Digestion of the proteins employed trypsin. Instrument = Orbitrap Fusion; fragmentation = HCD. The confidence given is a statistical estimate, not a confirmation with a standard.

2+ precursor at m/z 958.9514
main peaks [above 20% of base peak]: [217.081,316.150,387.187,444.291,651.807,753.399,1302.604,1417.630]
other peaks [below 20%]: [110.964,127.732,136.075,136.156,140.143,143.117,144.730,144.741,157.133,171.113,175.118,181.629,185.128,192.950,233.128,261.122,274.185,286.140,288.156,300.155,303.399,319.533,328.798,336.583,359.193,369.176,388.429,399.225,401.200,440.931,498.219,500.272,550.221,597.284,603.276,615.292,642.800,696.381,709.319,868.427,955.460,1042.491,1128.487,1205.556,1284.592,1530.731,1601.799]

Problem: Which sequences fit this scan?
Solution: TDVALDPYSSDGHDGIVR, probability 99%

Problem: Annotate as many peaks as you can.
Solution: {"imm. Y": 136.075, "internal VA-28": 143.117, "internal AL-28": 157.133, "internal VA": 171.113, "y1": 175.118, "internal AL": 185.128, "b2": 217.081, "internal PY-28": 233.128, "internal PY": 261.122, "y2": 274.185, "internal DVA": 286.140, "a3": 288.156, "internal ALD": 300.155, "b3": 316.150, "a4": 359.193, "b4-18": 369.176, "b4": 387.187, "internal DVAL": 399.225, "y4": 444.291, "b5": 500.272, "b6-18": 597.284, "y11^2": 603.276, "b6": 615.292, "y12-18^2": 642.800, "y12^2": 651.807, "y6": 696.381, "y13^2": 709.319, "y7": 753.399, "y8": 868.427, "y9": 955.460, "y10": 1042.491, "y11": 1205.556, "y12-18": 1284.592, "y12": 1302.604, "y13": 1417.630, "y14": 1530.731}